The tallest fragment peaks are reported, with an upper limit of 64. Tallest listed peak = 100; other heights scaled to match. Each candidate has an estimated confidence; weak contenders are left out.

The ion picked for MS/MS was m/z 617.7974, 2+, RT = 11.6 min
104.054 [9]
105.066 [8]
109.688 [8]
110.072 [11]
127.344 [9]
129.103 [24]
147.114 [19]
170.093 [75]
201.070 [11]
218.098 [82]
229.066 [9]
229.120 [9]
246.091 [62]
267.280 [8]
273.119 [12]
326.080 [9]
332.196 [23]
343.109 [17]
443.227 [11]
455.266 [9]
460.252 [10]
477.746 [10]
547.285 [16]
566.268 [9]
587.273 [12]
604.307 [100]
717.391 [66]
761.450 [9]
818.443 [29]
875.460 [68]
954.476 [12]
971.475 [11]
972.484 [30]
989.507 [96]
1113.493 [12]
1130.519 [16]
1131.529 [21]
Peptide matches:
- NMNGTLGSQGQK [almost certain]
Mods: none | Share of listed intensity explained: 73% | Cleavages seen: 9 of 11 | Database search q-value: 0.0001 | Protein: Putative pre-16S rRNA nuclease (SAMN02745219_02279, A0A1M6ICR1) | Position in protein: 65-76 | Order taken from the database: N1-M2, G10-Q11
Annotated peaks:
- 104.054: imm M
- 129.103: y1-H2O
- 147.114: y1
- 218.098: a2
- 229.066: b2-NH3
- 246.091: b2
- 273.119: internal NGT
- 332.196: y3
- 343.109: b3-NH3
- 443.227: y4-NH3
- 460.252: y4
- 547.285: y5
- 587.273: y6-NH3
- 604.307: y6
- 717.391: y7
- 818.443: y8
- 875.460: y9
- 972.484: y10-NH3
- 989.507: y10

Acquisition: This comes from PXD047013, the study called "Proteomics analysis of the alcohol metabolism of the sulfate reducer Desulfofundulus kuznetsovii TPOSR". Source organism: Desulfofundulus sp. TPOSR. Cleaved with trypsin. Instrument: Orbitrap Exploris 480 (fragmentation by HCD).